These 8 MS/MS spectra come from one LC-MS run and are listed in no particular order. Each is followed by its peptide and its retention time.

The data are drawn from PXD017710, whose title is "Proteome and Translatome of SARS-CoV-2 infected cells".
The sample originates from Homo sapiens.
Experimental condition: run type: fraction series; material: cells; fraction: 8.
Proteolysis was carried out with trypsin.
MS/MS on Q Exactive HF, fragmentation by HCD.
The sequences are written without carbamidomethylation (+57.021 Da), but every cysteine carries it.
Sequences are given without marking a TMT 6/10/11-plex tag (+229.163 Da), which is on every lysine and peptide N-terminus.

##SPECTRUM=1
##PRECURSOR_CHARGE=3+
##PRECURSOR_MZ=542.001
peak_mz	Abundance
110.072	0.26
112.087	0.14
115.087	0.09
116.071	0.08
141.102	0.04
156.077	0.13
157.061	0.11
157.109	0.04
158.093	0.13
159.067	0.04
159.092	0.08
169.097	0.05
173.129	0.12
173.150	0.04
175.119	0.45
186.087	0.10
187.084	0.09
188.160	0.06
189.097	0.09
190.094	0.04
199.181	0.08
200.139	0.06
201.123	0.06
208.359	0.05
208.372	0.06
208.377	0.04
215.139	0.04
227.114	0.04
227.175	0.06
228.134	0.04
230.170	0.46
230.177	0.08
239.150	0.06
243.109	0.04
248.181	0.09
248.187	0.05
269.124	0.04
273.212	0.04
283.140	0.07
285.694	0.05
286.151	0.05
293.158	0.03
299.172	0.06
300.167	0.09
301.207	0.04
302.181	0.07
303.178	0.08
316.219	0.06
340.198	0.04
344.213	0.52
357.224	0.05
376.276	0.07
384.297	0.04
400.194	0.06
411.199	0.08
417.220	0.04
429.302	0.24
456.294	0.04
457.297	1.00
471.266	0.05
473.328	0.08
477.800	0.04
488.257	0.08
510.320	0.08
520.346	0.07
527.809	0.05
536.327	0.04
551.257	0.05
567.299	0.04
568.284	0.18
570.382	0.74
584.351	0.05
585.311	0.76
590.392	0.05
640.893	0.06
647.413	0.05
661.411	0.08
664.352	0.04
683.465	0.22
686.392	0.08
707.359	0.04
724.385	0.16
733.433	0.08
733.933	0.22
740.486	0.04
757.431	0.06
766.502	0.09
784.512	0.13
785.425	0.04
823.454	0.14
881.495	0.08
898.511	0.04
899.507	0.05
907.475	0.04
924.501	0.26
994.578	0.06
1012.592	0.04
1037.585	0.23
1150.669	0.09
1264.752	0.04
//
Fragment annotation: 112.09 (imm. R-NH3) | 141.10 (internal-PA-CO) | 157.11 (y(1)-H2O) | 158.09 (y(1)-NH3) | 169.10 (internal-PA) | 173.13 (internal-TV-CO) | 175.12 (y(1)) | 186.09 (internal-AN) | 199.18 (internal-LI-CO) | 201.12 (internal-TV) | 215.14 (internal-IT) | 227.18 (internal-LI) | 230.17 (cleaved tag) | 243.11 (internal-NQ) | 283.14 (internal-PAN) | 286.15 (y(2)-NH3) | 293.16 (y(5)^2+) | 303.18 (y(2)) | 316.22 (a(1)) | 344.21 (b(1)) | 357.22 (internal-TVR) | 400.19 (y(3)-NH3) | 411.20 (internal-PANQ) | 417.22 (y(3)) | 429.30 (a(2)) | 457.30 (b(2)) | 471.27 (y(8)^2+) | 488.26 (y(4)) | 520.35 (b(7)^2+) | 527.81 (y(9)^2+) | 536.33 (precursor-NH3^3+) | 568.28 (y(5)-NH3) | 570.38 (b(3)) | 584.35 (y(10)^2+) | 585.31 (y(5)) | 640.89 (y(11)^2+) | 661.41 (b(10)^2+) | 683.47 (b(4)) | 724.39 (y(6)-NH3) | 766.50 (b(5)-H2O) | 784.51 (b(5)) | 823.45 (y(7)-NH3) | 924.50 (y(8)-NH3) | 1037.59 (y(9)-NH3) | 1150.67 (y(10)-NH3)
Assignment: NLIITVRPANQR, secure
RT: 51.3 min

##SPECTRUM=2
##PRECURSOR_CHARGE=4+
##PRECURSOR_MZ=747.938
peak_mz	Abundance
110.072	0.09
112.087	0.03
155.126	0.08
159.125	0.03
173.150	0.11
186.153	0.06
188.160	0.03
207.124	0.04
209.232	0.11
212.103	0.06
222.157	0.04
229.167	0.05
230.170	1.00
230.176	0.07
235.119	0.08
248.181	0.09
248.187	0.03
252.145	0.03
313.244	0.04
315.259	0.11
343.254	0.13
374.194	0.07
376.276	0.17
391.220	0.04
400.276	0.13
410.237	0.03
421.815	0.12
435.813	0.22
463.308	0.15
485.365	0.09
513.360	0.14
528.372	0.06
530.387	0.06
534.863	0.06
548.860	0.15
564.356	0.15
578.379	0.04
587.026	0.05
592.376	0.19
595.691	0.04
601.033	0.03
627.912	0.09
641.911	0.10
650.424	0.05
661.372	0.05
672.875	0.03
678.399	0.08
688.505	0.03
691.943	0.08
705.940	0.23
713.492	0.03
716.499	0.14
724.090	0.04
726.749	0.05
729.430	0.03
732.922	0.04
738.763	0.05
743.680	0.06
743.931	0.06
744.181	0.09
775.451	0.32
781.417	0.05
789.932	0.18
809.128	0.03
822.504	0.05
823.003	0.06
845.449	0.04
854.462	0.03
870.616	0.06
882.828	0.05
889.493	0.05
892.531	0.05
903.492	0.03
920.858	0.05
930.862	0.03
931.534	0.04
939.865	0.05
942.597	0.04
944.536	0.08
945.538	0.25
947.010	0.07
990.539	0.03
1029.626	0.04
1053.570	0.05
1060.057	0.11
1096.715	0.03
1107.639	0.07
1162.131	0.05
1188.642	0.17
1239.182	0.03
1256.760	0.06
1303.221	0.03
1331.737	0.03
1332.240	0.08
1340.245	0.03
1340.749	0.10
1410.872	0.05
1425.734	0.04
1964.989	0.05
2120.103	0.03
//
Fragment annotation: 110.07 (imm. H) | 112.09 (imm. R-NH3) | 207.12 (internal-PH-CO) | 212.10 (internal-NP) | 230.17 (cleaved tag) | 235.12 (internal-PH) | 315.26 (a(1)) | 343.25 (b(1)) | 376.28 (y(1)) | 391.22 (internal-PHR) | 400.28 (b(2)) | 435.81 (b(4)^2+) | 463.31 (y(2)) | 485.37 (a(3)) | 513.36 (b(3)) | 528.37 (internal-GIK) | 548.86 (b(6)^2+) | 564.36 (y(3)) | 592.38 (b(7)^2+) | 601.03 (b(12)^3+) | 641.91 (b(8)^2+) | 661.37 (y(4)-NH3) | 672.88 (y(10)^2+) | 678.40 (y(4)) | 705.94 (b(9)^2+) | 738.76 (b(16)^3+) | 743.68 (precursor-NH3^4+) | 743.93 (precursor-NH3^4+ 13C) | 744.18 (precursor-NH3^4+ 13C2) | 775.45 (y(5)) | 781.42 (y(12)-NH3^2+) | 789.93 (y(12)^2+) | 809.13 (b(18)^3+) | 823.00 (b(11)^2+) | 845.45 (y(13)-NH3^2+) | 870.62 (b(4)) | 882.83 (y(20)^3+) | 889.49 (y(6)) | 892.53 (b(12)-NH3^2+) | 903.49 (y(14)^2+) | 947.01 (y(15)^2+) | 990.54 (y(7)) | 1060.06 (y(17)^2+) | 1096.72 (b(6)) | 1107.64 (b(16)^2+) | 1188.64 (y(9)) | 1410.87 (b(9))
Assignment: LGIKPESVQPHRPTTNPNTSK, secure
RT: 41.6 min

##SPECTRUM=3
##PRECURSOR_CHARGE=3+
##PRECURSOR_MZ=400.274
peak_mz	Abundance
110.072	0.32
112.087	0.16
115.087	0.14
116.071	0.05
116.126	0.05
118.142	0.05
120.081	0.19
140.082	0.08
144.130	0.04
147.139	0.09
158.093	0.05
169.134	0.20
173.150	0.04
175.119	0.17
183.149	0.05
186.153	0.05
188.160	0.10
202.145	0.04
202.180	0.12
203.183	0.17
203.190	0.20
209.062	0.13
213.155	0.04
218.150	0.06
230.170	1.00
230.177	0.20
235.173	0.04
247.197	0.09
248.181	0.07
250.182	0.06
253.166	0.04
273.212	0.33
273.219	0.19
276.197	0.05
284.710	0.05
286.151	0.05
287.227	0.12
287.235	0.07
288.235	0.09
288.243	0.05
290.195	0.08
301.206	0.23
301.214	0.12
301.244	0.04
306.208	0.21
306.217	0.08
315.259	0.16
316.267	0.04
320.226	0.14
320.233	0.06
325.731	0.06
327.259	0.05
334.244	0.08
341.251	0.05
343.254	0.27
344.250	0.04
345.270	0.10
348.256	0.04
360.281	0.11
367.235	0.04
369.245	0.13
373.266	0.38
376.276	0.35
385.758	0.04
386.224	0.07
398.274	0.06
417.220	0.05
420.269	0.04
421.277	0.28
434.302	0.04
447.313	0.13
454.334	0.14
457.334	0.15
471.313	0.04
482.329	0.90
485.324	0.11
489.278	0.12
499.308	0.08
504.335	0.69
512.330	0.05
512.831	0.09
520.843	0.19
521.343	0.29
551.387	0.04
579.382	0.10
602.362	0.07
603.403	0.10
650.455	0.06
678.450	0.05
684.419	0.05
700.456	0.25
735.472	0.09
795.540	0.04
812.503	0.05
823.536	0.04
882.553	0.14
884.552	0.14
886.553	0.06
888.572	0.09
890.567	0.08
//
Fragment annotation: 112.09 (imm. R-NH3) | 230.17 (cleaved tag) | 250.18 (b(2)^2+) | 290.20 (b(3)-NH3^2+) | 315.26 (a(1)) | 343.25 (b(1)) | 376.28 (y(1)) | 420.27 (y(6)-NH3^2+) | 447.31 (y(2)) | 482.33 (b(2)-NH3) | 504.34 (y(3)) | 579.38 (b(3)-NH3) | 603.40 (y(4)) | 678.45 (b(4)-NH3) | 700.46 (y(5)) | 735.47 (b(5)-NH3) | 795.54 (a(6)) | 823.54 (b(6))
Assignment: LRPVGAK, secure
RT: 27.3 min

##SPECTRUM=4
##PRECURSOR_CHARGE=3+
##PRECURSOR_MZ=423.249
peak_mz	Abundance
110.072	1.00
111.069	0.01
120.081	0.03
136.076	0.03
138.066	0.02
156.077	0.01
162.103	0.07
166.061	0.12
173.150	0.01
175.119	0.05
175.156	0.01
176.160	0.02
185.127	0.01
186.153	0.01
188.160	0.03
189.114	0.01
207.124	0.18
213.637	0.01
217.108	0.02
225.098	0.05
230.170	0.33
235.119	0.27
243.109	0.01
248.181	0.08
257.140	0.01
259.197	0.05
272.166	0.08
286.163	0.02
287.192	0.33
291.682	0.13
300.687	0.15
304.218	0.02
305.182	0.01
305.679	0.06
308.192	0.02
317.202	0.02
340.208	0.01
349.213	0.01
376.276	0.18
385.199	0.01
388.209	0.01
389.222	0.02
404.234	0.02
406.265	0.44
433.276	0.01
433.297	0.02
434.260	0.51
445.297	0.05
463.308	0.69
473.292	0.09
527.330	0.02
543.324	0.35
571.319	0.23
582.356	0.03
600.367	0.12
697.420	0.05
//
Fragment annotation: 110.07 (imm. H) | 120.08 (imm. F) | 207.12 (internal-HP-CO) | 225.10 (internal-HS) | 230.17 (cleaved tag) | 235.12 (internal-HP) | 259.20 (a(1)) | 286.16 (b(3)^2+) | 287.19 (b(1)) | 291.68 (y(3)-H2O^2+) | 300.69 (y(3)^2+) | 340.21 (y(4)-H2O^2+) | 349.21 (y(4)^2+) | 376.28 (y(1)) | 406.27 (a(2)) | 434.26 (b(2)) | 445.30 (y(2)-H2O) | 463.31 (y(2)) | 543.32 (a(3)) | 571.32 (b(3)) | 582.36 (y(3)-H2O) | 600.37 (y(3)) | 697.42 (y(4))
Assignment: GFHPHSK, secure
RT: 11.2 min

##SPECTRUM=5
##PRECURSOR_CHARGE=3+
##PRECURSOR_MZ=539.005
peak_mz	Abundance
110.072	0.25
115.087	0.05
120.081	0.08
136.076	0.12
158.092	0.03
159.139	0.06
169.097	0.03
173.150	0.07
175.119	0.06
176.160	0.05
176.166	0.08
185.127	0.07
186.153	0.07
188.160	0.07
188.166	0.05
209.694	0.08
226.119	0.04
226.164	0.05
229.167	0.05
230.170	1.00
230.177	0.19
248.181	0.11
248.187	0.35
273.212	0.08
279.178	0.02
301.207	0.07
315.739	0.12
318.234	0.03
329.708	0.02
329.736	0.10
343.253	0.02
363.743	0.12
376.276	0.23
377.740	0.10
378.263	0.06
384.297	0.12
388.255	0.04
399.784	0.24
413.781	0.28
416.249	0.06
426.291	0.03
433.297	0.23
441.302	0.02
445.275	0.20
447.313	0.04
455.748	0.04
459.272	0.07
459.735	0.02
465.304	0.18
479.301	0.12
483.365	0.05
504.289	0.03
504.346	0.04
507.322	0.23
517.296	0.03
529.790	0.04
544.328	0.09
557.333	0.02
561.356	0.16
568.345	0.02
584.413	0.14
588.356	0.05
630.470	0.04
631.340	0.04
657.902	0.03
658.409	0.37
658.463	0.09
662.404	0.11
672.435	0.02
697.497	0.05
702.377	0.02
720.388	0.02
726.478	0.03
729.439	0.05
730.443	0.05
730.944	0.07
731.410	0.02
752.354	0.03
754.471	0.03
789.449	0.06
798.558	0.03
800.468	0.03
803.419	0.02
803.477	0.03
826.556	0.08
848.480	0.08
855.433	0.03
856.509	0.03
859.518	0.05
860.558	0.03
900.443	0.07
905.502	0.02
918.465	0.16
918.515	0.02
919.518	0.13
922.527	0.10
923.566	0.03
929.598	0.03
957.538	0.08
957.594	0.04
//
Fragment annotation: 230.17 (cleaved tag) | 273.21 (a(1)) | 301.21 (b(1)) | 329.71 (y(4)^2+) | 329.74 (b(2)^2+) | 376.28 (y(1)) | 378.26 (b(3)^2+) | 413.78 (b(4)^2+) | 433.30 (y(2)) | 479.30 (b(5)^2+) | 544.33 (y(3)-NH3) | 561.36 (y(3)) | 630.47 (a(2)) | 657.90 (y(8)^2+) | 658.41 (y(4)) | 658.46 (b(2)) | 789.45 (y(5)) | 798.56 (a(4)) | 826.56 (b(4)) | 929.60 (a(5)) | 957.54 (y(7)) | 957.59 (b(5))
Assignment: AKPAMPQGK, secure
RT: 35.0 min

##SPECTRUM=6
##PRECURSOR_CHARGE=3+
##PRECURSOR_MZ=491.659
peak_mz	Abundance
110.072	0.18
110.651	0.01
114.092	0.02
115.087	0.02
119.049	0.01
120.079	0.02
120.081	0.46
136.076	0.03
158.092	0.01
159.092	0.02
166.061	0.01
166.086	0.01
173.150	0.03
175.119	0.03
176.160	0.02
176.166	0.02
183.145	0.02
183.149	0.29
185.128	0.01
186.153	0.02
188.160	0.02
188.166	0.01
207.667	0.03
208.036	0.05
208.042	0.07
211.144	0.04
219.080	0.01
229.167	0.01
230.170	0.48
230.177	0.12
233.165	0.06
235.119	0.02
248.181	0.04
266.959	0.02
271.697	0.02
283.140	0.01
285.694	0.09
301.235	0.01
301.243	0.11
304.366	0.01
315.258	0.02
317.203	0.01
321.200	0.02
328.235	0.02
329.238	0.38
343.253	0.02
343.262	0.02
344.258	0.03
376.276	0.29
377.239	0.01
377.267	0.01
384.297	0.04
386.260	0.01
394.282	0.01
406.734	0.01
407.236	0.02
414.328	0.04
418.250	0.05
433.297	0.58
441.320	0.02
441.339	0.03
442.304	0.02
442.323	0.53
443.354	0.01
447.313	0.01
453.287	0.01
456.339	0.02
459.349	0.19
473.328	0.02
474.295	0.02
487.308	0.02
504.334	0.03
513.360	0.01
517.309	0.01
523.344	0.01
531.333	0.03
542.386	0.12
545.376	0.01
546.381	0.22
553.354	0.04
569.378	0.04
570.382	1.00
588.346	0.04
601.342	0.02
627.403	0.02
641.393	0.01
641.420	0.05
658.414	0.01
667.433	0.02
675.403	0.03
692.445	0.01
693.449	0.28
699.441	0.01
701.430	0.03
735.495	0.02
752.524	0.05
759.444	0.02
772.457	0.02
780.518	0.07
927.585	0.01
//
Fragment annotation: 120.08 (imm. F) | 183.15 (internal-PI-CO) | 211.14 (internal-PI) | 230.17 (cleaved tag) | 301.24 (a(1)) | 329.24 (b(1)) | 376.28 (y(1)) | 414.33 (a(2)) | 433.30 (y(2)) | 442.32 (b(2)) | 542.39 (a(3)) | 546.38 (y(3)) | 553.35 (b(3)-NH3) | 570.38 (b(3)) | 667.43 (b(4)) | 693.45 (y(4)) | 752.52 (a(5)) | 780.52 (b(5)) | 927.59 (b(6))
Assignment: VIQPIFLGK, secure
RT: 110.5 min

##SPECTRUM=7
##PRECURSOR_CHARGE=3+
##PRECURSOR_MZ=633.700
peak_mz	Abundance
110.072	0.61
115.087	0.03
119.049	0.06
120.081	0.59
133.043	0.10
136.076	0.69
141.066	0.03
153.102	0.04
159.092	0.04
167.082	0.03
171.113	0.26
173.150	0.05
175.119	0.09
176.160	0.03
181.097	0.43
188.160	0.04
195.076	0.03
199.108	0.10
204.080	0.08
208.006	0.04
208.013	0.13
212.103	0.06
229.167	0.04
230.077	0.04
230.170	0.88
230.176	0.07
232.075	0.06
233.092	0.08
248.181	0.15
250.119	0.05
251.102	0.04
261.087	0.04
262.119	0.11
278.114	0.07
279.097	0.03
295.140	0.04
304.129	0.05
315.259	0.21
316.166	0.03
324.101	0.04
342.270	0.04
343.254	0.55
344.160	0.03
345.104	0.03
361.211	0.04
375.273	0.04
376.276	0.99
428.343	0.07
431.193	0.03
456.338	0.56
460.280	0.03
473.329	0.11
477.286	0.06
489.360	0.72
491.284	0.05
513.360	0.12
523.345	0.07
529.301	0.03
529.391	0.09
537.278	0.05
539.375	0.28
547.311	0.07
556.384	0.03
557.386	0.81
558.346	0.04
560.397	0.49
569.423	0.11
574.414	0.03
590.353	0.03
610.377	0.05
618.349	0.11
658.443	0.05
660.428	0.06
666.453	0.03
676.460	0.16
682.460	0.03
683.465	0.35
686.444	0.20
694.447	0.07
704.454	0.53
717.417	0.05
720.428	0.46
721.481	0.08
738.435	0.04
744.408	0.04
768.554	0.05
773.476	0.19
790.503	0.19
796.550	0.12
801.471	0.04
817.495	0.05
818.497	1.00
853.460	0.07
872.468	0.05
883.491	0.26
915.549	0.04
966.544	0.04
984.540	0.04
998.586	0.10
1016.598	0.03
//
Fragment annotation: 120.08 (imm. F) | 133.04 (imm. C(cam)) | 136.08 (imm. Y) | 171.11 (internal-PT-CO) | 181.10 (internal-PT-H2O) | 199.11 (internal-PT) | 204.08 (internal-CA-CO) | 212.10 (internal-NP) | 230.17 (cleaved tag) | 232.08 (internal-CA) | 262.12 (internal-FN) | 315.26 (a(1)) | 324.10 (internal-YC) | 343.25 (b(1)) | 376.28 (y(1)) | 428.34 (a(2)) | 456.34 (b(2)) | 489.36 (y(2)) | 529.39 (a(3)) | 539.38 (b(3)-H2O) | 557.39 (b(3)) | 560.40 (y(3)) | 676.46 (a(4)) | 686.44 (b(4)-H2O) | 704.45 (b(4)) | 720.43 (y(4)) | 790.50 (a(5)) | 801.47 (b(5)-NH3) | 818.50 (b(5)) | 883.49 (y(5)) | 915.55 (b(6)) | 984.54 (y(6)) | 998.59 (b(7)-H2O) | 1016.60 (b(7))
Assignment: LLTFNPTYCALK, secure
RT: 117.4 min

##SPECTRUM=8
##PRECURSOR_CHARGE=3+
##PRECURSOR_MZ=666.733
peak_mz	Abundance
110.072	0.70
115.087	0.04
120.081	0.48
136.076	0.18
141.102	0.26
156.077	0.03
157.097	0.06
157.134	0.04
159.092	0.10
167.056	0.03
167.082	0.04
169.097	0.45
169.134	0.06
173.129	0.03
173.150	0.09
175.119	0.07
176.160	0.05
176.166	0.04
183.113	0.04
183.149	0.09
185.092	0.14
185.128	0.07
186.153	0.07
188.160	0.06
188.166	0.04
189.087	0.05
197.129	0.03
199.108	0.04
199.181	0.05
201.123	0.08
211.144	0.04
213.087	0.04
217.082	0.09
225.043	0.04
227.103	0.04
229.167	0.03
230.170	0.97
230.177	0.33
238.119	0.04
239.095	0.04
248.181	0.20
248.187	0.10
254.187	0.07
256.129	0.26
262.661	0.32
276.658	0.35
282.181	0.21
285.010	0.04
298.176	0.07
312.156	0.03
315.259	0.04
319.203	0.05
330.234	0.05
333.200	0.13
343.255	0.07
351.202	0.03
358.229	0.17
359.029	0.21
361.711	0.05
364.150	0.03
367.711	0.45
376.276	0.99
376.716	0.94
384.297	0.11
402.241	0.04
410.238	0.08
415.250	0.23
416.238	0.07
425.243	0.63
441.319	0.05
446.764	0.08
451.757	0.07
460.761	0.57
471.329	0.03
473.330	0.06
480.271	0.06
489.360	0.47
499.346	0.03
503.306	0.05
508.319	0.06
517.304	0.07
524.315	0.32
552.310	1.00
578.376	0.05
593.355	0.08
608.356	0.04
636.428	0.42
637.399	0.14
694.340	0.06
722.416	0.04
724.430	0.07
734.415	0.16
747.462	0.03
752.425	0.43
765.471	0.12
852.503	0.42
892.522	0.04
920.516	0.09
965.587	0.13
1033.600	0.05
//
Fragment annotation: 110.07 (imm. H) | 120.08 (imm. F) | 141.10 (internal-PA-CO) | 157.10 (internal-SP-CO) | 157.13 (internal-AL-CO) | 167.08 (internal-SP-H2O) | 169.10 (internal-PA) | 173.13 (internal-IS-CO) | 183.11 (internal-IS-H2O) | 185.09 (internal-SP) | 185.13 (internal-AL) | 189.09 (internal-SE-CO) | 201.12 (internal-IS) | 217.08 (internal-SE) | 230.17 (cleaved tag) | 238.12 (internal-SPA-H2O) | 256.13 (internal-SPA) | 276.66 (b(3)^2+) | 282.18 (internal-PAL) | 298.18 (internal-ISP) | 330.23 (a(1)) | 333.20 (b(4)^2+) | 358.23 (b(1)) | 364.15 (internal-SEF) | 367.71 (b(5)-H2O^2+) | 376.28 (y(1)) | 376.72 (b(5)^2+) | 415.25 (b(2)) | 416.24 (b(6)-H2O^2+) | 425.24 (b(6)^2+) | 451.76 (b(7)-H2O^2+) | 460.76 (b(7)^2+) | 489.36 (y(2)) | 517.30 (b(8)^2+) | 524.32 (a(3)) | 552.31 (b(3)) | 608.36 (b(10)-H2O^2+) | 636.43 (y(3)) | 724.43 (a(5)) | 734.42 (b(5)-H2O) | 747.46 (y(4)-H2O) | 752.43 (b(5)) | 765.47 (y(4)) | 852.50 (y(5)) | 892.52 (a(7)) | 920.52 (b(7)) | 965.59 (y(6)) | 1033.60 (b(8))
Assignment: QGHISPALLSEFLK, secure
RT: 114.0 min